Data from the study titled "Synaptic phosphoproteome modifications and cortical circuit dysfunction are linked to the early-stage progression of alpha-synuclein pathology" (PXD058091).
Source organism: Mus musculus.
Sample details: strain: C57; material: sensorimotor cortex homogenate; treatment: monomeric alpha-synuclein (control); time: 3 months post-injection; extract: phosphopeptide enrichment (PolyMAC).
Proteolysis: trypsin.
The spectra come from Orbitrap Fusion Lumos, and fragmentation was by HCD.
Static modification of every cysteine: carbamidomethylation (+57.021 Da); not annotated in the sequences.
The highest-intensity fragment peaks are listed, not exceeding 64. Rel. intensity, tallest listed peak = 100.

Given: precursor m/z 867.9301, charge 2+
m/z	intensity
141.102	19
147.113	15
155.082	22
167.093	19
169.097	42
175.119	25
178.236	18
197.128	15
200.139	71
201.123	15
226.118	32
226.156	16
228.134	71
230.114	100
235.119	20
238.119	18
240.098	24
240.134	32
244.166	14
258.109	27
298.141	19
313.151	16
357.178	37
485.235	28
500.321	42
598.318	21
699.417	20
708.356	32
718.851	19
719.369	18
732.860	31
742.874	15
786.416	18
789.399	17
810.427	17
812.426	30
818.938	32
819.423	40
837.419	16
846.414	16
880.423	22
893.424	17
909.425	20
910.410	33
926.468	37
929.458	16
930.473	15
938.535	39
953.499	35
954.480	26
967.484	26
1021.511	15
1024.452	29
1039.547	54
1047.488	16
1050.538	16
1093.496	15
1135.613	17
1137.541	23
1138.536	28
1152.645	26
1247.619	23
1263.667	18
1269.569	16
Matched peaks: {"147.113": "y1", "500.321": "y4", "910.410": "y8", "1024.452": "y9", "1137.541": "y10", "228.134": "b2", "357.178": "b3", "485.235": "b4", "598.318": "b5", "812.426": "y8-H3PO4", "926.468": "y9-H3PO4", "1039.547": "y10-H3PO4", "1152.645": "y11-H3PO4", "1050.538": "b10-H2O", "200.139": "a2", "818.938": "precursor-H3PO4++", "1138.536": "y10 isotope"}
Assignment: NLEQILNGGES[Phospho]PKQK, 99%
Chemical formula: C70H120N21O28P
Share of listed intensity explained: 35%
Organism: Mus musculus
Observed mass: 1733.846 Da